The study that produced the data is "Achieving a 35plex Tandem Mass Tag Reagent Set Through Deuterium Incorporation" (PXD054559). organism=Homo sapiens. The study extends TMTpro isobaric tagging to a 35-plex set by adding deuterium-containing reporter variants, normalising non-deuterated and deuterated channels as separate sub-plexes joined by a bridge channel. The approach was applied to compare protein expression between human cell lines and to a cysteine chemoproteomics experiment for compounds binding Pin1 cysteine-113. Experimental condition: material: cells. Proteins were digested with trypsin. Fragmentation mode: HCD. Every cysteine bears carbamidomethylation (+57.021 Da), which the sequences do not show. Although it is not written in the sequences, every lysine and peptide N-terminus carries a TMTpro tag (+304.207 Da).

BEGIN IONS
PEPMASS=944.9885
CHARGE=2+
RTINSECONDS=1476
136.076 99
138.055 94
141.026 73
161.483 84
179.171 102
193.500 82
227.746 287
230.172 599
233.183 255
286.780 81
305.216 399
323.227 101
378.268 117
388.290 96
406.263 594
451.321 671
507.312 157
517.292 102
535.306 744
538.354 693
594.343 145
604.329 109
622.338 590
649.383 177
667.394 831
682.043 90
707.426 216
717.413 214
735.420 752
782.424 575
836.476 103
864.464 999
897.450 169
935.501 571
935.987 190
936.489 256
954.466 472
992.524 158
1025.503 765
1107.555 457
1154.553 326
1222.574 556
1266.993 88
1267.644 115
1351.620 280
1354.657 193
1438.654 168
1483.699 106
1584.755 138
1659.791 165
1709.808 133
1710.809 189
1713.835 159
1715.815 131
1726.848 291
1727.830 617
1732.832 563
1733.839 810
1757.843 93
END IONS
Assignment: TESLEAGDDESK
Estimated probability: 99%
Modifications: only the fixed ones; Elemental formula: C66[13C]14H131N15[15N]4O32; Theoretical neutral mass: 1887.9559 Da; Error: +3.5 ppm; Cleavages seen: 11 of 11; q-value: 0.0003; Source protein: Isoform 2 of Zinc finger CCCH domain-containing protein 13 (ZC3H13, Q5T200-2); Measured neutral mass: 1887.962 Da
Peak labels:
- tag ion, 305.216
- a1, 378.268
- b1, 406.263
- y1, 451.321
- a2, 507.312
- b2-18, 517.292
- b2, 535.306
- y2, 538.354
- a3, 594.343
- b3-18, 604.329
- b3, 622.338
- y3-18, 649.383
- y3, 667.394
- a4, 707.426
- b4-18, 717.413
- b4, 735.420
- y4, 782.424
- a5, 836.476
- b5, 864.464
- y5, 897.450
- b6, 935.501
- precursor-18^2+, 935.987
- precursor-18^2+ isotope, 936.489
- y6, 954.466
- b7, 992.524
- y7, 1025.503
- b8, 1107.555
- y8, 1154.553
- b9, 1222.574
- y9, 1267.644
- b10, 1351.620
- y10, 1354.657
- b11, 1438.654
- y11, 1483.699